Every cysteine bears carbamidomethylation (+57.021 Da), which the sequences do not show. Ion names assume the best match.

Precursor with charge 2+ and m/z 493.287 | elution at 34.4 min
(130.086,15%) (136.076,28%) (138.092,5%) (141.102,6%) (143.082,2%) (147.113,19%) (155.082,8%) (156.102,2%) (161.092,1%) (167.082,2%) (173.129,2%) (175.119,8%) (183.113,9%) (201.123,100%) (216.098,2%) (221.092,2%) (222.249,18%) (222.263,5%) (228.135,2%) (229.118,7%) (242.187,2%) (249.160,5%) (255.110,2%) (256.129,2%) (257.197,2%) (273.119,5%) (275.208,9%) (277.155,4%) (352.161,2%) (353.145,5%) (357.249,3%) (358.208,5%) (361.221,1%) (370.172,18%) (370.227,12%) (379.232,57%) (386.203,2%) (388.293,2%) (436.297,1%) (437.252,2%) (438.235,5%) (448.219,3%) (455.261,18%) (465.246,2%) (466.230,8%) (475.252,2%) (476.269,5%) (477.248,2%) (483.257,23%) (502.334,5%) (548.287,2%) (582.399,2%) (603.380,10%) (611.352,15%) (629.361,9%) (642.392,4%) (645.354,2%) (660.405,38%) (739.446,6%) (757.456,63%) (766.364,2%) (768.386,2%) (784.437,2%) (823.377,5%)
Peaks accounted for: 130.09 y1-NH3+, 147.11 y1+, 155.08 internal-PG, 201.12 a2+, 216.10 internal-TN, 228.14 internal-NI, 229.12 b2+, 242.19 internal-IK, 255.11 internal-GTN-H2O, 256.13 internal-PGT, 257.20 y2-H2O+, 273.12 internal-GTN, 275.21 y2+, 370.17 internal-PGTN, 370.23 y7-H2O++, 379.23 y7++, 386.20 internal-GTNI, 388.29 y3+, 466.23 b5-H2O+, 483.26 internal-PGTNI, 502.33 y4+, 603.38 y5+, 611.35 internal-PGTNIK, 642.39 y6-H2O+, 660.41 y6+, 739.45 y7-H2O+, 757.46 y7+
Peptide call: DLPGTNIKK (prob. 99%)
Chemical formula: C43H76N12O14; Intensity explained: 71%; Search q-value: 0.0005; Neutral mass: 984.559 Da; Order taken from the database: D1-L2

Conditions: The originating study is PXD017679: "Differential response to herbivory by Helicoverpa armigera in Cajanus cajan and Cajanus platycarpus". The sample is from Cajanus cajan. Conditions of this sample: material: leaf. Digestion enzyme: trypsin. The experiment used Q Exactive HF as its mass spectrometer.